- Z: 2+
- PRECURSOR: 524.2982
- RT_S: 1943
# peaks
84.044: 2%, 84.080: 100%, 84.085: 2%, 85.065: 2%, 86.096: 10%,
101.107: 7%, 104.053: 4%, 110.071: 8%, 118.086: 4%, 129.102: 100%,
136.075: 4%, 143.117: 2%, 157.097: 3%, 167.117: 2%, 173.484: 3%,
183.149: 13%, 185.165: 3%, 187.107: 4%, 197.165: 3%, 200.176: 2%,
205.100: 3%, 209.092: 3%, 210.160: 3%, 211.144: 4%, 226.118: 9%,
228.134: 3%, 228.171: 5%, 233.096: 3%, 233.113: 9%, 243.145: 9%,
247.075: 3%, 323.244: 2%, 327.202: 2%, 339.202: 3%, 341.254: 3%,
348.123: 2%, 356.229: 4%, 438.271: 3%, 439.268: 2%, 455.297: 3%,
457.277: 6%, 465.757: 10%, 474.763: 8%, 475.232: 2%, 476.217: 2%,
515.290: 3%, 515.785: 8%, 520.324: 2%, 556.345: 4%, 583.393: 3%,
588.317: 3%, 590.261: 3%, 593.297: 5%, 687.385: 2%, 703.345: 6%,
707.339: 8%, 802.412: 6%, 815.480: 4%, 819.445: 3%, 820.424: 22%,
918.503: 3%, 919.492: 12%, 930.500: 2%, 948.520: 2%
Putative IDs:
1. KVLNKTMDV [0.99]
Formula: C45H82N12O14S
Calculated mass: 1046.5794 Da
Precursor mass error: +2.3 ppm
Explained intensity: 53%
Species: Homo sapiens
Residues whose order the peaks leave open: T6-M7
Labelled peaks:
mz,ion
84.080,imm. K-NH3
86.096,imm. L/I
101.107,a1
104.053,imm. M
118.086,y1
200.176,a2
210.160,b2-H2O
211.144,b2-NH3
228.171,b2
233.113,y2
323.244,b3-H2O
327.202,internal VLN
341.254,b3
348.123,internal TMD
356.229,internal LNK
438.271,b4-NH3
455.297,b4
457.277,internal LNKT
465.757,b8++
475.232,internal NKTM
476.217,internal KTMD
515.290,precursor-H2O++
515.785,precursor-NH3++
583.393,b5
593.297,y5
707.339,y6
802.412,y7-H2O
815.480,b7
820.424,y7
919.492,y8
930.500,b8

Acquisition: Source organism: Homo sapiens. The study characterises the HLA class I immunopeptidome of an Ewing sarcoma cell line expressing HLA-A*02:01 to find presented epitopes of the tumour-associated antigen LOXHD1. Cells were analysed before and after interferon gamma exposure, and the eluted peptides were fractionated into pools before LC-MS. HLA-I complexes from SK-N-MC/HLA-A*02:01 cells were immunoprecipitated (bb7.2 then w6/32) and acid-eluted. Peptides were fractionated on monolithic C18 RP-HPLC into pools, then analysed label-free on an Orbitrap Fusion. Sample details: run type: fraction series; strain: SK-N-MC expressing HLA-A*02:01; material: cells; health: Ewing sarcoma; treatment: interferon gamma; dose: 100 IU/mL; time: 24 h; extract: HLA class I peptides (bb7.2 immunoprecipitation); fraction: 4. Protease: none. MS2 spectra: HCD, acquired on Orbitrap Fusion.